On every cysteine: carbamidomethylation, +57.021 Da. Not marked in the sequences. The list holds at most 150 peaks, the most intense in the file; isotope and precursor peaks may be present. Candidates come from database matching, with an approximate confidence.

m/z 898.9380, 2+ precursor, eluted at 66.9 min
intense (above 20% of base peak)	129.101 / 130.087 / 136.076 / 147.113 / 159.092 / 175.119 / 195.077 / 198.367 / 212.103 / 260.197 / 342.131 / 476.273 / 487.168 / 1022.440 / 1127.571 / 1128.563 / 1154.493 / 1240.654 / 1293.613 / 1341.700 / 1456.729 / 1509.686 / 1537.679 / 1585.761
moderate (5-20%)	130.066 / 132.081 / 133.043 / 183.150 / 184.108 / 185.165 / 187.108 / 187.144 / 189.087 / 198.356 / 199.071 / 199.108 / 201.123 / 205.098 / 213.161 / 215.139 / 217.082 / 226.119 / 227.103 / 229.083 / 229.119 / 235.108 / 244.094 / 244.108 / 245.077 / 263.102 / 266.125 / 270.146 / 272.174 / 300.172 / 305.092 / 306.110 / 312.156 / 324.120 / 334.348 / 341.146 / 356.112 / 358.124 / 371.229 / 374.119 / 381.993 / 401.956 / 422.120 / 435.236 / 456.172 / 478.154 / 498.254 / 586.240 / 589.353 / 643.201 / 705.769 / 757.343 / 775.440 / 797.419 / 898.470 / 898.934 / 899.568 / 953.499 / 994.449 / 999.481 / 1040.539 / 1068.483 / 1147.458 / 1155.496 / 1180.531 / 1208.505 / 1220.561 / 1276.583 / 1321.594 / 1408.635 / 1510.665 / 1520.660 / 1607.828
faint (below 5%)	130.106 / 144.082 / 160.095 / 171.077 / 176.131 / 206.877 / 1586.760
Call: none found
Neutral mass: 1795.861 Da

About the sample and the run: Origin (species): Schistosoma mansoni. Adult worms perfused from mice at 45 days, fixed in RNAlater, microdissected; sonicated, RapiGest denaturation, reduction/alkylation, trypsin digestion; nano-LC-MS/MS DDA on Q Exactive HF, Orbitrap Fusion (CID/HCD) or Q Exactive (geLC). Conditions of this sample: material: esophageal fragment; time: adult, 45 days after mouse infection. The peptides result from digestion with trypsin.